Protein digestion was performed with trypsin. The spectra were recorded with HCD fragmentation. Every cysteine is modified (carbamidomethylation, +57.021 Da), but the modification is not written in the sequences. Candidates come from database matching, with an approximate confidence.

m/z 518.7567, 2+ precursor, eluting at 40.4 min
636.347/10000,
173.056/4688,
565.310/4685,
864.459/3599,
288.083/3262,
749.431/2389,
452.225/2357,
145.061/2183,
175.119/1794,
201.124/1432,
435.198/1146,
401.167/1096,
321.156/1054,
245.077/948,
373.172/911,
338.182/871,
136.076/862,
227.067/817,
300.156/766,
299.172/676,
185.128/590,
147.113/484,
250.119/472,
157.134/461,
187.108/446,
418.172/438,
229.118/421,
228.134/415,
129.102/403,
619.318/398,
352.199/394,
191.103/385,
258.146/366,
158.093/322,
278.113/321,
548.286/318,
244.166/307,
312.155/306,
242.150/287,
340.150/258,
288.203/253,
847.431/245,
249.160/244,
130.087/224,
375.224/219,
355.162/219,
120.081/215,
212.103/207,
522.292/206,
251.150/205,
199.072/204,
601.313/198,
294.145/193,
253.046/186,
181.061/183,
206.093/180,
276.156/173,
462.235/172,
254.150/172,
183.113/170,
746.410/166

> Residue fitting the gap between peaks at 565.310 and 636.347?
Subtraction gives 71.037, which matches the residue mass of alanine (A) (71.037).

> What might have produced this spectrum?
- [Carbamyl]-EDIALNYR 0.99

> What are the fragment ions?
175.119 y1+; 338.182 y2+; 452.225 y3+; 565.310 y4+; 636.347 y5+; 749.431 y6+; 864.459 y7+; 173.056 b1+; 288.083 b2+; 401.167 b3+; 158.093 y1-NH3+; 321.156 y2-NH3+; 435.198 y3-NH3+; 548.286 y4-NH3+; 619.318 y5-NH3+; 847.431 y7-NH3+; 145.061 a1+; 373.172 a3+; 157.134 internal IA-CO; 185.128 internal IA; 201.124 internal DI-CO; 228.134 internal LN; 229.118 internal DI; 250.119 internal NY-CO; 278.113 internal NY; 299.172 internal ALN; 300.156 internal DIA; 462.235 internal ALNY; 136.076 immonium Y

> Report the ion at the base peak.
Assignment for m/z 636.347: y5+, i.e. the last 5 residues (ALNYR), charge 1+.